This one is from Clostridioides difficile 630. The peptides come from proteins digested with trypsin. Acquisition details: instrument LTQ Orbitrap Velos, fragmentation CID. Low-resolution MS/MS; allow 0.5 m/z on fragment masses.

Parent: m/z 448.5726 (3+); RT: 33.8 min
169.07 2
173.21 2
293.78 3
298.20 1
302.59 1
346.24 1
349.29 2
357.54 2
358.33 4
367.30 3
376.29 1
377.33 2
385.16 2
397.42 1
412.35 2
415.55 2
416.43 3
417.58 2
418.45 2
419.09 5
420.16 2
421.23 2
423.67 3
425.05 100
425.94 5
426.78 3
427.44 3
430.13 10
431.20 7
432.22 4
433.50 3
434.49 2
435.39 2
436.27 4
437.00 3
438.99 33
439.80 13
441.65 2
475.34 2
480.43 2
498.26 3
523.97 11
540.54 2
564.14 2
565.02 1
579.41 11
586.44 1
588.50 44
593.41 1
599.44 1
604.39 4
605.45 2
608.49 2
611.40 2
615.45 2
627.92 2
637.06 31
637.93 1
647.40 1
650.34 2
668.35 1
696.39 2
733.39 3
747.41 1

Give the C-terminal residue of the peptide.
Residue: lysine (K).

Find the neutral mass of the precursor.
Result 1342.696 Da; calc: (m/z − 1.00728) × 3.

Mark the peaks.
[(604.39, "y5"), (733.39, "y6 +E"), (423.67, "y7^2 +I"), (523.97, "y9^2 +SL"), (588.50, "y10^2 +E"), (637.06, "y11^2 +P"), (425.05, "y11^3"), (169.07, "b2 +AP"), (498.26, "b5 +ESL"), (611.40, "b6 +I"), (579.41, "y10-H2O^2"), (605.45, "y5 iso1")]

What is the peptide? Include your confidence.
APESLIEEEKAK, high

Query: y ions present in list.
y5, y6, y7, y9, y10 and y11.